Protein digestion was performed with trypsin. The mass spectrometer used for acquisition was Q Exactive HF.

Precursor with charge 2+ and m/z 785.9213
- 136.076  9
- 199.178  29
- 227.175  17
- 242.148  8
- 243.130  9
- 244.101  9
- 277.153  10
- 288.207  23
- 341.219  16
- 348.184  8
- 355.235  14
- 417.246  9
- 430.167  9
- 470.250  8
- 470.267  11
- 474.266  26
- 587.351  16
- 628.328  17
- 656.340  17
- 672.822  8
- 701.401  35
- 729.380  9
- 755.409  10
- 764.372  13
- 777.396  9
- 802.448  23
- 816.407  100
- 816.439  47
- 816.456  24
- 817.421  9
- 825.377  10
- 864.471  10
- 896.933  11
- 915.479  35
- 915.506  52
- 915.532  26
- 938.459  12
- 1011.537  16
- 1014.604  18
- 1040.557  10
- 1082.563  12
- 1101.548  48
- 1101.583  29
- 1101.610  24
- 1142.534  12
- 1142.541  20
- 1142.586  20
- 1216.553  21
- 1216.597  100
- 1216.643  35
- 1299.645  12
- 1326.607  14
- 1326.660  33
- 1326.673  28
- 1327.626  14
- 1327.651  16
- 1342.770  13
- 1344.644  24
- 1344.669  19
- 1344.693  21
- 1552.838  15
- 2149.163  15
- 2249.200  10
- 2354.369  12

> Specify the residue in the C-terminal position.
R = arginine.

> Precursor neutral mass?
1569.828 Da = 2 × (m/z − 1.00728).

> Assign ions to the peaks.
288.207 is y2, 417.246 is y3, 474.266 is y4, 587.351 is y5, 701.401 is y6, 816.407 is y7, 915.479 is y8, 1101.583 is y9, 1216.597 is y10, 1344.644 is y11, 672.822 is y11++, 729.380 is y12++, 227.175 is b2, 355.235 is b3, 470.267 is b4, 656.340 is b5, 755.409 is b6, 1326.660 is y11-H2O, 1327.626 is y11-NH3, 199.178 is a2, 777.396 is parent-NH3++, 242.148 is int(LQ)

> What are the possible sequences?
LLQDWVDNLGELR
Confidence: 99%
Close rivals: n/a

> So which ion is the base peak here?
What appears at m/z 816.407 is y7, namely the last 7 residues (DNLGELR), charge 1+.

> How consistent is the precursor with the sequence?
The calculated value is m/z 785.9148, and the resulting error is +8.2 ppm.

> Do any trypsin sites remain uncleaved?
None present.

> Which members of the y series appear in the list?
y2, y3, y4, y5, y6, y7, y8, y9, y10, y11 and y12.